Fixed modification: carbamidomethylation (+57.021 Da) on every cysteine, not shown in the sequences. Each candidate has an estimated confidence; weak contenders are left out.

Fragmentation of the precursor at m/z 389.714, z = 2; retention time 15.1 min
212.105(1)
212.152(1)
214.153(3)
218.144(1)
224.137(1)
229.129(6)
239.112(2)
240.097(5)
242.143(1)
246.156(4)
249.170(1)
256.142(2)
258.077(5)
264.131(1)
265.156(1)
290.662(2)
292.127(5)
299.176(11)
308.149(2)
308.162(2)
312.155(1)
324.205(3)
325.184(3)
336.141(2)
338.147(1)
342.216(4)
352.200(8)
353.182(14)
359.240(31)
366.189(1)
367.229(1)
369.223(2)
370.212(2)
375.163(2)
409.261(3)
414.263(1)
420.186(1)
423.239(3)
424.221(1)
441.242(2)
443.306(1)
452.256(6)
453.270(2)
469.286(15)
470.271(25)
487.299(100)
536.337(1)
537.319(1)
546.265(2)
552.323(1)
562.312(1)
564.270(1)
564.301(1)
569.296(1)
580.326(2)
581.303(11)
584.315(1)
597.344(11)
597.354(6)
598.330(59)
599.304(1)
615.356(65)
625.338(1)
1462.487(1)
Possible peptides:
#1 GAYAGLAR | 75%
What each peak is:
  246.156 y2
  359.240 y3
  487.299 y5
  292.127 b3
  420.186 b5
  229.129 y2-NH3
  342.216 y3-NH3
  470.271 y5-NH3
  264.131 a3

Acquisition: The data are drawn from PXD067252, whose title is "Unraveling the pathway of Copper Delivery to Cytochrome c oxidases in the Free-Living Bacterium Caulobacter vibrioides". Biological source: Caulobacter vibrioides NA1000. Recorded for this sample: strain: NA1000; material: whole cells. Peptides were generated by digestion with trypsin. Instrument for these spectra: timsTOF Pro.